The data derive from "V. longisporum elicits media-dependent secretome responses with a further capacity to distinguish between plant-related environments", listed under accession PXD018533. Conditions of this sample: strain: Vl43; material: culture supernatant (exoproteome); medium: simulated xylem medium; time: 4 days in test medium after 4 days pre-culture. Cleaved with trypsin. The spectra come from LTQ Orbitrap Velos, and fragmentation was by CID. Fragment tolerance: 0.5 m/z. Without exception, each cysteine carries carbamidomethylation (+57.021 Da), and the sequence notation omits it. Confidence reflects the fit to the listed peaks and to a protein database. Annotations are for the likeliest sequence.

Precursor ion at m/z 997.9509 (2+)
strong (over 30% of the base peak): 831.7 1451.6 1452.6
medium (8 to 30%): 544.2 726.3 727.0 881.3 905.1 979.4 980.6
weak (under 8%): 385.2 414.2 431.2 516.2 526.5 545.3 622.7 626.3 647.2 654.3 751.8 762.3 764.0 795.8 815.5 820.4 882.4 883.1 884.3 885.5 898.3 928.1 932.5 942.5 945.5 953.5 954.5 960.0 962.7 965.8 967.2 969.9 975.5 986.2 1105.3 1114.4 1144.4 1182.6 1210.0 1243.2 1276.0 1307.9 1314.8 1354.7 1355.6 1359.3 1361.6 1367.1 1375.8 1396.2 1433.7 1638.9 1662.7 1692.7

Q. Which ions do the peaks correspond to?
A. y7 = 881.3, y8 = 980.6, y10 = 1182.6, y12 = 1354.7, y13 = 1451.6, y13++ = 726.3, y15++ = 831.7, y16++ = 905.1, b4 = 431.2, b5 = 544.2, b11 = 1114.4, b13 = 1375.8, y13-H2O = 1433.7, a5 = 516.2, b5 isotope = 545.3, y7 isotope = 882.4, y12 isotope = 1355.6, y13 isotope = 1452.6

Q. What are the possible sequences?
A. ADFPIPGDDSVTCNSLMR - firm, 99%

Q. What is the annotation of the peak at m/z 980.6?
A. Assignment for m/z 980.6: y8, i.e. the last 8 residues (VTCNSLMR), charge 1+.

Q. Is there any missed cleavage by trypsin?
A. No missed cleavages.